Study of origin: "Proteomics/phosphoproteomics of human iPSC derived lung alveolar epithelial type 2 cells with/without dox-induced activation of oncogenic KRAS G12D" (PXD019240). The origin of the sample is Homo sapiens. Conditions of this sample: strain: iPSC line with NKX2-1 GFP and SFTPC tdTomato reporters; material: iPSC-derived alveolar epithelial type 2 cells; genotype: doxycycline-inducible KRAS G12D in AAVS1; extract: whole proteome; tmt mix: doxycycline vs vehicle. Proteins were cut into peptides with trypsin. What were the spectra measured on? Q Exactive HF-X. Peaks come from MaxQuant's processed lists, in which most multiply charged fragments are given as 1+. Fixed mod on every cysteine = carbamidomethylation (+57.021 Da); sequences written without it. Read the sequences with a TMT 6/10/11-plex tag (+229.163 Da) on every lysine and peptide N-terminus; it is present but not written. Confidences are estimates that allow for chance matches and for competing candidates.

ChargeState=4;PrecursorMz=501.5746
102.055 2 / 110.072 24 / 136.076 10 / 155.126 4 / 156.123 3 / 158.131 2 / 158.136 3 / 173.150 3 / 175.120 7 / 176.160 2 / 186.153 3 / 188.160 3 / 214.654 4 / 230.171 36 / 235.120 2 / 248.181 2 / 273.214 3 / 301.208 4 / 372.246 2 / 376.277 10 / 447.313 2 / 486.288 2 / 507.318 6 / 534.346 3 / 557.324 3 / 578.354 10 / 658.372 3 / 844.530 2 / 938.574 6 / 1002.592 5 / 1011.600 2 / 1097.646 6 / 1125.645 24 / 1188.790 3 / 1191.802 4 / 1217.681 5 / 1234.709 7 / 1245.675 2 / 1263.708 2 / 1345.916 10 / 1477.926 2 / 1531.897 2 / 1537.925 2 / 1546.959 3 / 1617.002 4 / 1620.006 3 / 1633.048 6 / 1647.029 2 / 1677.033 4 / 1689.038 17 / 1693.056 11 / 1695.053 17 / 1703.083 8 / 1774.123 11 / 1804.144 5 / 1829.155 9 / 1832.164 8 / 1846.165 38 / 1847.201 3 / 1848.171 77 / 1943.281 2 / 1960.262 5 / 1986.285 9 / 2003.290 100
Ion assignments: 230.171 whole tag | 273.214 a1 | 301.208 b1 | 372.246 b2 | 376.277 y1 | 447.313 y2 | 486.288 b4 | 534.346 y3 | 557.324 b5 | 658.372 b6 | 1345.916 y6 | 1703.083 y11 | 2003.290 p
Sequence: AAGGATPKKSAK [very likely, 90%]
Mods: only the fixed ones; Chemical formula: C78[13C]16H163N19[15N]4O23; Monoisotopic mass: 2002.2710 Da; Error: -0.9 ppm; Bond coverage: 8 of 11; Source protein: Histone H1.2 (H1-2, P16403); Residues: 141-152; Observed mass: 2002.269 Da; Order not fixed by the main ion series: P7-K9